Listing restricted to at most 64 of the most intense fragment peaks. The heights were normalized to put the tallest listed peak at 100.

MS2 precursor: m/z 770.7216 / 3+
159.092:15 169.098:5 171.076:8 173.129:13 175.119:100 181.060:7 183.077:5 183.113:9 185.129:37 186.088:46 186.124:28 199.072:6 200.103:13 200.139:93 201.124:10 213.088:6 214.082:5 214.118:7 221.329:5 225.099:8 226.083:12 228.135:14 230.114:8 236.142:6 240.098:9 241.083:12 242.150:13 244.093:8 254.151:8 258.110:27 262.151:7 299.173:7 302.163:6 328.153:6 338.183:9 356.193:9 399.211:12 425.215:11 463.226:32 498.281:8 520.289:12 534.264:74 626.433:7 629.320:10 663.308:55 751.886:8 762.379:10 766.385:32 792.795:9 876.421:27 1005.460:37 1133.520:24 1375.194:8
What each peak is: 173.129 a_2, 175.119 y_1, 183.113 b_2-H2O, 185.129 LA internal, 186.088 AN internal, 186.124 NV-CO internal, 200.139 IN-CO internal, 201.124 b_2, 214.118 NV internal, 225.099 SH internal, 226.083 EN-H2O internal, 228.135 IN internal, 230.114 QE-CO internal, 240.098 QE-H2O internal, 242.150 IQ internal, 244.093 EN internal, 258.110 QE internal, 262.151 y_2, 299.173 NLA internal, 338.183 b_3, 356.193 NIQ internal, 425.215 b_4, 463.226 y_4, 520.289 b_5-H2O, 534.264 y_5, 663.308 y_6, 762.379 y_7, 766.385 b_7, 876.421 y_8, 1005.460 y_9, 1133.520 y_10
Best hit: LSHSINNLANIQENVEASNSR (confidence 0.99)
Modifications: none
Explained intensity: 82%
Backbone bonds with an ion: 13 of 20
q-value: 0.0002

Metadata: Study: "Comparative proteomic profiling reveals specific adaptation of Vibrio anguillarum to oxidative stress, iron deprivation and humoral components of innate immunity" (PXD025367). The sample was prepared from Vibrio anguillarum. Proteins were cut into peptides with trypsin. Run on Q Exactive, fragmented with HCD.